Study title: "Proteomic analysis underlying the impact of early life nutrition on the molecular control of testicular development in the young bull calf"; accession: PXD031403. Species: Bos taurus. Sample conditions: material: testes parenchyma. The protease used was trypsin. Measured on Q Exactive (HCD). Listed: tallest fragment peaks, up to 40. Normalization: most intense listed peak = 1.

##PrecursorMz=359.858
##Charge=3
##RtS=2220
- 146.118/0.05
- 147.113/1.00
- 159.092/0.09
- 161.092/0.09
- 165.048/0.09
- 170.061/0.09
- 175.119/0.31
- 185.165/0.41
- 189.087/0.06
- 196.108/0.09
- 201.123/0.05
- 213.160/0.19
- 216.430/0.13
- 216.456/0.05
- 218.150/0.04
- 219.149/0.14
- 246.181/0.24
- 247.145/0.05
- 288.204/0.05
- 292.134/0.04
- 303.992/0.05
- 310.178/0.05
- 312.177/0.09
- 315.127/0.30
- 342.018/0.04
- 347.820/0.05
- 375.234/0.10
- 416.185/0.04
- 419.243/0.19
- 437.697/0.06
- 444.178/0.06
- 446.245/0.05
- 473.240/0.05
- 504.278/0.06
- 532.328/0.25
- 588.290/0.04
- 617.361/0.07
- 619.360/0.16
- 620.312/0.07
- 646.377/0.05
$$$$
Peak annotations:
| m/z | ion |
|---|---|
| 175.12 | y1 |
| 375.23 | y3 |
| 504.28 | y4 |
| 617.36 | y5 |
| 446.25 | y7(2+) |
| 159.09 | immonium W |
Top hit: WHHLELSR
Chance of being right: 90%
Lower-ranked matches: none
Monoisotopic mass: 1076.5516 Da
Backbone bonds with an ion: 5 of 7
Protein match: Agrin (AGRN, A0A3Q1LTY7)
Protein positions: 1477-1484
Precursor neutral mass: 1076.552 Da
Order not fixed by the main ion series: L6-S7